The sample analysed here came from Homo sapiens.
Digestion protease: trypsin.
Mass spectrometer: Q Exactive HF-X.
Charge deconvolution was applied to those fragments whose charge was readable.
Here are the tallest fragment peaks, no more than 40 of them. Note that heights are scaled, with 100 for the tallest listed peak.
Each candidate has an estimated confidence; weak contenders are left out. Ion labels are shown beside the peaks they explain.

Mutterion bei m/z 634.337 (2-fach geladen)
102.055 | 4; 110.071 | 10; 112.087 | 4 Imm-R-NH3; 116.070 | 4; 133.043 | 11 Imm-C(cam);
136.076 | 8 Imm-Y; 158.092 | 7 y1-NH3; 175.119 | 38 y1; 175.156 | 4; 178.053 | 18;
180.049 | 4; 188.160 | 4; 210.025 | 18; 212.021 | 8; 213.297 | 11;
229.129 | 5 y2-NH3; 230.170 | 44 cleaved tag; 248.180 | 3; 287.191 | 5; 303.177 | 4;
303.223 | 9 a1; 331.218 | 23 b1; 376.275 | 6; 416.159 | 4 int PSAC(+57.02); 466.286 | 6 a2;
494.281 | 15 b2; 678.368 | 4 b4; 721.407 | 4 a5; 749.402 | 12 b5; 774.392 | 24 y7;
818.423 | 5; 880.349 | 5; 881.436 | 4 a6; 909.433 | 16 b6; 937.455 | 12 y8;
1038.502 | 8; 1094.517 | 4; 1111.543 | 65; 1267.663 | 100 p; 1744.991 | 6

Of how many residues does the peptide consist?
It has 9 residues.

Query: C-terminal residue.
Residue: arginine (R).

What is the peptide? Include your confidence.
(+229.16)-TYPSAC(+57.02)IAR 99%

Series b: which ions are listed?
b1, b2, b4, b5 and b6.

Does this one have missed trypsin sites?
It has none.

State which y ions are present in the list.
y1, y7 and y8.